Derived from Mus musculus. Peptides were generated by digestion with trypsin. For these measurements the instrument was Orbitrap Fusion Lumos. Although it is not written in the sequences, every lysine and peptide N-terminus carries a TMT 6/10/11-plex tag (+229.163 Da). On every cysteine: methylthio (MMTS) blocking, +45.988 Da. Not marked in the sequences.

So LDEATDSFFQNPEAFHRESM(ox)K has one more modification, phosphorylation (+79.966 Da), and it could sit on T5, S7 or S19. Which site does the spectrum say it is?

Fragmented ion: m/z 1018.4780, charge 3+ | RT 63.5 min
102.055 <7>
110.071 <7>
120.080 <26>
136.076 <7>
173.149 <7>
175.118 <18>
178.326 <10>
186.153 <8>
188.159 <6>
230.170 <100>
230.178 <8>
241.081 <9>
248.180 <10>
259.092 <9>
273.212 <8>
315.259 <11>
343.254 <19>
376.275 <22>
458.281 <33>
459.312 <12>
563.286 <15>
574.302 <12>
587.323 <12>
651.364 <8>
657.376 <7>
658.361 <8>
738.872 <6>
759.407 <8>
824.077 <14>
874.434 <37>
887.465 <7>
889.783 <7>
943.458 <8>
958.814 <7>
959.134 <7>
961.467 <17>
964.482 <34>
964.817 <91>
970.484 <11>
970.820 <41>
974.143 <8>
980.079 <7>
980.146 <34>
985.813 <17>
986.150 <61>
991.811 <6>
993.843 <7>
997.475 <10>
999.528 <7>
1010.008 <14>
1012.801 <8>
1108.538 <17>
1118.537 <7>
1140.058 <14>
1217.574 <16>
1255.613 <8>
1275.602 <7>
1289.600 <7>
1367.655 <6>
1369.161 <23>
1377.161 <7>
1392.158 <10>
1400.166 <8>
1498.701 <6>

S19 bears the modification, and the peptide is LDEATDSFFQNPEAFHRES(ph)M(ox)K. The ion evidence from b7 at 961.467, b8 at 1108.538 and b9 at 1255.613 matches a modified S19 and not a modification on S7. ion(s): b6 at 874.434, b7 at 961.467 and b8 at 1108.538 | fits: S19 | does not fit: T5.

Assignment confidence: very high, 99%
Peak annotations:
ion	m/z
cleaved tag	230.170
b6	874.434
b2	458.281
Imm-F	120.080
y1	376.275
b1	343.254
b7	961.467
b8	1108.538
precursor-H3PO4³⁺	985.813
y2-CH4SO	459.312
b3	587.323
a1	315.259
b4	658.361
b9	1255.613
b5	759.407
precursor-NH3³⁺	1012.801
b7-H2O	943.458
Imm-E	102.055
Imm-H	110.071